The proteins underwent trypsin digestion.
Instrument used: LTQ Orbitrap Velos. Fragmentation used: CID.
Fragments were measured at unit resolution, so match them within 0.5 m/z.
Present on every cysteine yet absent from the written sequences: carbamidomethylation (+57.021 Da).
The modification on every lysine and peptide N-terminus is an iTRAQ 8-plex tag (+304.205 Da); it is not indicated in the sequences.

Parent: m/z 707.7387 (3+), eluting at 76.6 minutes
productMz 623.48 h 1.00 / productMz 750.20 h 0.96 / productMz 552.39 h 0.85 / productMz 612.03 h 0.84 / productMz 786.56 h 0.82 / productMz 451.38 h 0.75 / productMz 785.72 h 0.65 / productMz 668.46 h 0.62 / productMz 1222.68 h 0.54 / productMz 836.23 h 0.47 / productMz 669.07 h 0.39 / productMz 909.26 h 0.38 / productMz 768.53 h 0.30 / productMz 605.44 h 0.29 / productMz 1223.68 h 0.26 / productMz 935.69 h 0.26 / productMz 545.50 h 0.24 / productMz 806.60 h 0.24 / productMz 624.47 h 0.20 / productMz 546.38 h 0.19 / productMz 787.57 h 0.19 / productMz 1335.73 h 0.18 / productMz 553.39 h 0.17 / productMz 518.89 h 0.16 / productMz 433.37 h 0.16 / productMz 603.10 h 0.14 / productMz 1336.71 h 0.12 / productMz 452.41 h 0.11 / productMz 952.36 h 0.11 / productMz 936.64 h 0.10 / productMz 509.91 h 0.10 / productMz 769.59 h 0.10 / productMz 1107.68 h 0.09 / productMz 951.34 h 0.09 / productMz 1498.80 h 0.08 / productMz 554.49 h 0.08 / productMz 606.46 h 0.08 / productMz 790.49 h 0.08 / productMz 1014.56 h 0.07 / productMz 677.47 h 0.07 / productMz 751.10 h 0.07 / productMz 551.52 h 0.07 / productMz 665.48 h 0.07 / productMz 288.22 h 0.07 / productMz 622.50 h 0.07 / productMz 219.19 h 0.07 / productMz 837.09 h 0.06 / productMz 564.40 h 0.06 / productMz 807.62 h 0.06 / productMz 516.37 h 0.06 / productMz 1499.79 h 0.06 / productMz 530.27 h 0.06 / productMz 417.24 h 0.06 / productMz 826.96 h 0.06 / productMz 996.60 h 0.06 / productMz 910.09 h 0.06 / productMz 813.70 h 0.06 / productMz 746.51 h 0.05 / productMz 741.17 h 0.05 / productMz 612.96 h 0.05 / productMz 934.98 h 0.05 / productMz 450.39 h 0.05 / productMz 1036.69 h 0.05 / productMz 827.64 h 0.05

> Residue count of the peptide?
The peptide has 13 residues.

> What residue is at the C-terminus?
Lysine (K).

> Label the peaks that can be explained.
433.37,b1
450.39,y5^2
451.38,y1
452.41,y1+i
509.91,b6-H2O^2
518.89,b6^2
545.50,b7-H2O^2
552.39,y2
553.39,y2+i
603.10,b8-H2O^2
605.44,y3-H2O
612.03,b8^2
623.48,y3
624.47,y3+i
665.48,a3
668.46,b9^2
741.17,b10-H2O^2
750.20,b10^2
768.53,y4-H2O
769.59,y4-H2O+i
785.72,b11^2
786.56,y4
787.57,y4+i
806.60,b4
807.62,b4+i
826.96,b12-H2O^2
836.23,b12^2
935.69,b5
936.64,b5+i
996.60,y6-H2O
1014.56,y6
1036.69,b6
1107.68,b7
1222.68,b8
1223.68,b8+i
1335.73,b9
1336.71,b9+i
1498.80,b10
1499.79,b10+i

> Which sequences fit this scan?
  QLFLETADLYATK [0.99]

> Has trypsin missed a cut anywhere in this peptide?
No, none.

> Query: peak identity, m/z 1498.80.
m/z 1498.80: b10, the first 10 residues (QLFLETADLY), charge 1+.